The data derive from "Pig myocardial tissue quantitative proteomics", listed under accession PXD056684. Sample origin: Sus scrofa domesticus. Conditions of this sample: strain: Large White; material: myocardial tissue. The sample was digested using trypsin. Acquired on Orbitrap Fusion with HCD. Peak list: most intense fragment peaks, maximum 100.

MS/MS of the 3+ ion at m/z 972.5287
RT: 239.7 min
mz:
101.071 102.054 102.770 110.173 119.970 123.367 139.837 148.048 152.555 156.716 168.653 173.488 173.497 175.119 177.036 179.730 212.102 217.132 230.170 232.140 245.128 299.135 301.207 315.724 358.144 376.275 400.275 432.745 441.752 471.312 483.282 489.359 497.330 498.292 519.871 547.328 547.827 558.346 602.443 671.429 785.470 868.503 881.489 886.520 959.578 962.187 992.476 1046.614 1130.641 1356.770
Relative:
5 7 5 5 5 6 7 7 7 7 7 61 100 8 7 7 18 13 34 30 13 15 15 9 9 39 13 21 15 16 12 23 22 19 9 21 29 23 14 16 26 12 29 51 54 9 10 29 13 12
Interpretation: [TMT6plex]-AVASLNTPFMPSNPNVSPMEIIK[TMT6plex]
Certainty: 99%
Modified residues: a TMT 6/10/11-plex tag on the N-terminus and a TMT 6/10/11-plex tag on K23
Elemental formula: C125[13C]8H217N29[15N]2O37S2
Precursor error: -2.0 ppm
Intensity explained: 45%
Assignments: 102.054 (E immonium); 230.170 (cleaved tag); 299.135 (int. PSN); 301.207 (b1); 358.144 (int. PME); 376.275 (y1); 400.275 (b2); 471.312 (b3); 489.359 (y2); 558.346 (b4); 602.443 (y3); 671.429 (b5); 785.470 (b6); 868.503 (b7-H2O); 886.520 (b7); 959.578 (y6); 1046.614 (y7); 1130.641 (b9); 1356.770 (y10)